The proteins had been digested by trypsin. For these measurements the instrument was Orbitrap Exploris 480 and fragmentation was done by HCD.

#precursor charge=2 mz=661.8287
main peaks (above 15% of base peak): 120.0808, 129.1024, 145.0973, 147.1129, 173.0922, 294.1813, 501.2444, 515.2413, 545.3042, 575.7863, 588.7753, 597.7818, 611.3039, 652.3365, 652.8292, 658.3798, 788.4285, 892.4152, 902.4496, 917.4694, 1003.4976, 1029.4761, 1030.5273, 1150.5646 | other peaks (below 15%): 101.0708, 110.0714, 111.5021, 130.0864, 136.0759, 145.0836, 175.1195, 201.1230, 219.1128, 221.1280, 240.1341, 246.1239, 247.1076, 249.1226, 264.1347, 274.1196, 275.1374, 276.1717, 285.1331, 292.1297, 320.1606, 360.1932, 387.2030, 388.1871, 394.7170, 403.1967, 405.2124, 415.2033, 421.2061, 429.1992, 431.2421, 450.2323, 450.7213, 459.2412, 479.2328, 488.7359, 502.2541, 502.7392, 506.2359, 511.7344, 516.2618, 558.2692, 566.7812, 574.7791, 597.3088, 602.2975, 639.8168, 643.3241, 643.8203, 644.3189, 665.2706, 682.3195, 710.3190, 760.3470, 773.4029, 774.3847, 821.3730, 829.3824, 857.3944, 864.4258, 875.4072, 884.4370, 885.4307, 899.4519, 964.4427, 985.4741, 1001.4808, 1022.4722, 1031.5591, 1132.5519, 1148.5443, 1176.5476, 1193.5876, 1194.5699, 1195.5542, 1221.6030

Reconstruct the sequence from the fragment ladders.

The precursor is at m/z 661.8287, its charge is 2+, and its neutral mass is 1321.643 Da.

y series, C-terminal end first, starting from the mass of water plus a proton (19.018):
y1 147.1129: +128.0951 = K
y2 294.1813: +147.0684 = F
y3 431.2421: +137.0608 = H
y5 658.3798: +227.1377 = maybe A + R, or L/I + N, or Q + V; order not shown
y6 773.4029: +115.0231 = D
y7 902.4496: +129.0467 = E
y8 1003.4976: +101.0480 = T
y9 1150.5646: +147.0670 = F
y10 1221.6030: +71.0384 = A
The gap from the last y ion to the whole peptide (MH+) is 101.05, which corresponds to T

b ladder, starting at 1.007 for a proton, read from the N-terminus:
b2 173.0922: +172.0849 = maybe A + T; order not shown
b3 320.1606: +147.0684 = F
b4 421.2061: +101.0455 = T
b? 821.3730: +400.1669 = a gap of unknown composition
b? 892.4152: +71.0422 = A
b? 1029.4761: +137.0609 = H
b? 1176.5476: +147.0715 = F
Beyond the last b ion, up to the whole peptide (MH+, less water): 128.09 = K

b 821.3730 plus y 658.3798 differs from the neutral mass plus two protons by 156.10 = R

We match the spectrum to TAFTEDRAHFK, calculated mass 1321.641 Da.

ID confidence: 99%
Fragment assignments:
652.83: p-H2O^2
575.79: y9^2
1029.48: b9
1003.50: y8
120.08: immonium F
515.24: b9^2
1150.56: y9
294.18: y2
173.09: b2
145.10: a2
902.45: y7
611.30: y10^2
129.10: y1-H2O
147.11: y1
892.42: b8
658.38: y5
588.78: b10^2
773.40: y6
1176.55: b10
502.25: y8^2
566.78: y9-H2O^2
320.16: b3
1001.48: a9
110.07: immonium H
130.09: y1-NH3
431.24: y3
1132.55: y9-H2O
276.17: y2-H2O
821.37: b7
1148.54: a10
864.43: a8
387.20: y6^2
421.21: b4
602.30: y10-H2O^2
249.12: int(FT)
506.24: b9-H2O^2
1221.60: y10
403.20: b4-H2O
285.13: int(HF)
221.13: int(FT-CO)
884.44: y7-H2O
219.11: int(AF)
Probable co-eluting peptide: QYIEKDGALER, charge 2, m/z 661.34; its peaks: y1 175.12, b2 292.13, b3 405.21, y5 545.30, y7 788.43, y8 917.47